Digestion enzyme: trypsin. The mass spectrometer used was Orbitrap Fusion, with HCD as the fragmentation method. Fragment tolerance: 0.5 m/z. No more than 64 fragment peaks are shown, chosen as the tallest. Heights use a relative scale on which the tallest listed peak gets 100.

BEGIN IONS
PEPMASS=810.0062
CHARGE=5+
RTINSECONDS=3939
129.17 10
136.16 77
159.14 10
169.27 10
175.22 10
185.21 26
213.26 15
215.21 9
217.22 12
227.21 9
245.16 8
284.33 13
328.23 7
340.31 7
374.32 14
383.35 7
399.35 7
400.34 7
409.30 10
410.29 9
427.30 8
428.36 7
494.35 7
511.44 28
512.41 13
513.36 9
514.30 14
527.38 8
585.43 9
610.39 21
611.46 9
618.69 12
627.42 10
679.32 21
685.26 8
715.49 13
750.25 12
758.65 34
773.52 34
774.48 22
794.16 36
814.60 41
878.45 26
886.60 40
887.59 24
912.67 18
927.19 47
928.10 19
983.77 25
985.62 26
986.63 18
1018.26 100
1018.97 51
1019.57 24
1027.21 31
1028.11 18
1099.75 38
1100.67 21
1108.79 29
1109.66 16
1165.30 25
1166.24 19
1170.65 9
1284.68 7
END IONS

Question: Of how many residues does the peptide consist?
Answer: It has 36 residues.

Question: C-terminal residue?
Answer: Lysine, K.

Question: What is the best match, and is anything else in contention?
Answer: LVNTISWHHEHGSQPELSYLMASGSNNAVIYVHNLK 99%

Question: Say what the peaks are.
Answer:
y(1)-H2O: 129.17
Y immonium: 136.16
W immonium: 159.14
a(2): 185.21
b(2): 213.26
y(3): 374.32
a(4): 400.34
b(4): 428.36
y(4)-NH3: 494.35
y(4): 511.44
y(4) isotope: 512.41
y(5) or b(6)-H2O: 610.39
b(18) 3+: 685.26
y(14) 2+: 758.65
y(6): 773.52
y(15) 2+: 794.16
b(7): 814.60
y(7): 886.60
y(7) isotope: 887.59
b(16) 2+: 927.19
b(17) 2+: 983.77
y(8): 985.62
y(8) isotope: 986.63
b(18)-H2O 2+: 1018.26
b(18) 2+: 1027.21
b(19)-H2O 2+: 1099.75
b(19) 2+: 1108.79
b(20) 2+: 1165.30
y(10): 1170.65
y(11): 1284.68

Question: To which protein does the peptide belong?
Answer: Gem-associated protein 5 (GEMIN5, Q8TEQ6), residues 580 to 615.

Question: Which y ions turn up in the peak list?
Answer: y3, y4, y6, y7, y8, y10, y11, y14 and y15.